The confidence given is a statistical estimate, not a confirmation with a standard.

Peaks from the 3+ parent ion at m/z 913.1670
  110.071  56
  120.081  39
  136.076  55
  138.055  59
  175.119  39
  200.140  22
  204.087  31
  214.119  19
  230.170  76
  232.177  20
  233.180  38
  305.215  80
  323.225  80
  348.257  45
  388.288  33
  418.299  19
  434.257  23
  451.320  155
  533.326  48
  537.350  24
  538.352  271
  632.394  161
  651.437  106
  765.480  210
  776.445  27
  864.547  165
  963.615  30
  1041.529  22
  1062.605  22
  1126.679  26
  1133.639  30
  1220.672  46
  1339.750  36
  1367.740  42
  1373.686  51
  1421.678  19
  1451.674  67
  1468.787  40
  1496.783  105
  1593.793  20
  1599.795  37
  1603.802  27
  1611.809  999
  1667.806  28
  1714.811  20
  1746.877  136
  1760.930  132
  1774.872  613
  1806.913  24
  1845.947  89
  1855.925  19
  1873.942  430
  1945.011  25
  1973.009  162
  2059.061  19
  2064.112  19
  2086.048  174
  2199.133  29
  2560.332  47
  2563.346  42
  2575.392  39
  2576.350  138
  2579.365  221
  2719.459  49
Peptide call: (+304.21)-SFRPAAQASFEDYVVNISK(+304.21)
Assignment confidence: 0.99
PTMs: a TMTpro tag on the N-terminus and a TMTpro tag on K19
Molecular formula: C112[13C]14H195N27[15N]4O36
Mass error: +2.2 ppm
Intensity explained: 66%
Cleavages seen: 12 of 18
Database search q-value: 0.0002
Source protein: RING-type E3 ubiquitin transferase (Trim36, F1LY63)
Observed mass: 2736.479 Da
Order not fixed by the main ion series: S1-Q7
Assigned peaks:
  110.071  56 unknown
  120.081  39 Imm-F
  136.076  55 Imm-Y
  138.055  59 unknown
  175.119  39 unknown
  200.140  22 unknown
  204.087  31 unknown
  214.119  19 int VN
  230.170  76 unknown
  232.177  20 unknown
  233.180  38 unknown
  305.215  80 whole tag
  323.225  80 unknown
  348.257  45 unknown
  388.288  33 unknown
  418.299  19 unknown
  434.257  23 unknown
  451.320  155 y1
  533.326  48 unknown
  537.350  24 unknown
  538.352  271 y2
  632.394  161 unknown
  651.437  106 y3
  765.480  210 y4
  776.445  27 unknown
  864.547  165 y5
  963.615  30 y6
  1041.529  22 unknown
  1062.605  22 b7
  1126.679  26 y7
  1133.639  30 b8
  1220.672  46 b9
  1339.750  36 a10
  1367.740  42 b10
  1373.686  51 unknown
  1421.678  19 unknown
  1451.674  67 unknown
  1468.787  40 a11
  1496.783  105 b11
  1593.793  20 b12-H2O
  1599.795  37 unknown
  1603.802  27 unknown
  1611.809  999 b12
  1667.806  28 unknown
  1714.811  20 unknown
  1746.877  136 a13
  1760.930  132 unknown
  1774.872  613 b13
  1806.913  24 unknown
  1845.947  89 a14
  1855.925  19 b14-H2O
  1873.942  430 b14
  1945.011  25 a15
  1973.009  162 b15
  2059.061  19 unknown
  2064.112  19 unknown
  2086.048  174 unknown
  2199.133  29 unknown
  2560.332  47 unknown
  2563.346  42 unknown
  2575.392  39 unknown
  2576.350  138 unknown
  2579.365  221 unknown
  2719.459  49 unknown

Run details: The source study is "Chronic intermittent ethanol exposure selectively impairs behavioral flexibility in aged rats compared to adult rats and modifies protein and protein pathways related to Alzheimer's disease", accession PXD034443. Sample organism: Rattus norvegicus. Sample details: material: hippocampus; time: aged (70 weeks old at start); tmt mix: ethanol gavage and water gavage rats; fraction: 9. Digestion: trypsin. Recorded on Q Exactive HF.